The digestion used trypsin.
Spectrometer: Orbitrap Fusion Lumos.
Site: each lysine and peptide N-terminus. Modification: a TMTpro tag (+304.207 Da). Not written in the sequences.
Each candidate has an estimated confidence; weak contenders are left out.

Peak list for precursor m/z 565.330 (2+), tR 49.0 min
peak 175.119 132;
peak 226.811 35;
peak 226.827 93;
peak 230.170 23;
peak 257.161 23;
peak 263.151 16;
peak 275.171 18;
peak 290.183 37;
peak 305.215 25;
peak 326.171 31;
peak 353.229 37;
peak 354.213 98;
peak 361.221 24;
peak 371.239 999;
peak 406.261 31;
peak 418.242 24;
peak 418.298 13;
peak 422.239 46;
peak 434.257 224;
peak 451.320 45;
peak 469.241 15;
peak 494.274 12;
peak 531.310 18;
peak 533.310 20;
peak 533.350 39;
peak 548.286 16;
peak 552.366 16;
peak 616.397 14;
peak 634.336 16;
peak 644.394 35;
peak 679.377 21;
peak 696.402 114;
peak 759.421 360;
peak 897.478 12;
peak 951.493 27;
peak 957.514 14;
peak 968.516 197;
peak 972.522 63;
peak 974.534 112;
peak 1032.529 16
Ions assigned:
- 175.119: y1
- 371.239: y3
- 696.402: y6
- 434.257: b1
- 531.310: b2
- 644.394: b3
- 759.421: b4
- 257.161: y2-17
- 353.229: y3-18
- 354.213: y3-17
- 469.241: y4-17
- 679.377: y6-17
- 406.261: a1
- 616.397: a3
- 326.171: internal PLD
- 305.215: whole tag
Call: EPLDPVR, probable, 95%
Modifications: only the fixed ones
Molecular formula: C44[13C]7H85N11[15N]2O15
Bond coverage: 5 of 6
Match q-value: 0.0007
Observed mass: 1128.645 Da